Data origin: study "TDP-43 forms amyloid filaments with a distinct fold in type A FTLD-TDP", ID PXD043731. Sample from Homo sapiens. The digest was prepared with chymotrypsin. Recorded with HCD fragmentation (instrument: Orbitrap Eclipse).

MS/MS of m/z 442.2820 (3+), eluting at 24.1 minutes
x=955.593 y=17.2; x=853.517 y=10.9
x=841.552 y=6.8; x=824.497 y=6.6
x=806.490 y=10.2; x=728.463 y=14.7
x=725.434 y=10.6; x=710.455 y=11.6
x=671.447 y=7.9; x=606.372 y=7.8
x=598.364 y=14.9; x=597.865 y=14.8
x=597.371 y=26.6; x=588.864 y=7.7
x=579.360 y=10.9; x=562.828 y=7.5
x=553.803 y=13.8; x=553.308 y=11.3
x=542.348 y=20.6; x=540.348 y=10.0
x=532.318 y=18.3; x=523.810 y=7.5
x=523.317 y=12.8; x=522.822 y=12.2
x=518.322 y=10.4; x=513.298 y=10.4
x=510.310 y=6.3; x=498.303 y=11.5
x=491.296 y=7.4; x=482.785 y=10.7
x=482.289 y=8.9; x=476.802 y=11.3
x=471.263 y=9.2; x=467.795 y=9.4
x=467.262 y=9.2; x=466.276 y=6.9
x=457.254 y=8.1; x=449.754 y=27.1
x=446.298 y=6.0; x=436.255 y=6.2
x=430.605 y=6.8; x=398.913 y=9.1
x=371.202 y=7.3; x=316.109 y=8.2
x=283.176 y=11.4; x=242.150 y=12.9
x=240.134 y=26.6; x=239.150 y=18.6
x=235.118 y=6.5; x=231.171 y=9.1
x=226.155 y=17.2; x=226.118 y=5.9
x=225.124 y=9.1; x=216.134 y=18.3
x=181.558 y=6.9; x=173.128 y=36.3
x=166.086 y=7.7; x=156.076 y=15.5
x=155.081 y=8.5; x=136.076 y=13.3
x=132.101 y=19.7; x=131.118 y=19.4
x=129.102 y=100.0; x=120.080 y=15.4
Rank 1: IQKNLGPKSKVL [0.99]
Modifications: none
Formula: C60H109N17O16
Error: +0.3 ppm
Matched intensity: 31%
Backbone bonds with an ion: 9 of 11
From protein: Alpha-adducin (ADD1, P35611)
Residues: 286-297
Species: Homo sapiens
Neutral mass: 1323.824 Da
Order not shown by the fragments: P7-K8, S9-K10
Fragment annotation: 132.101: y(1), 225.124: b(2)-17, 231.171: y(2), 242.150: b(2), 283.176: int GPK, 371.202: int QKN, 446.298: y(4), 466.276: b(4)-18, 467.262: b(4)-17, 540.348: int PKSKV, 542.348: y(10)^2, 579.360: b(5)-18, 588.864: b(11)-17^2, 597.371: b(5), 597.865: y(11)-17^2, 598.364: y(11)-17^2 iso1, 606.372: y(11)^2, 671.447: y(6), 710.455: y(7)-18, 728.463: y(7), 841.552: y(8), 955.593: y(9)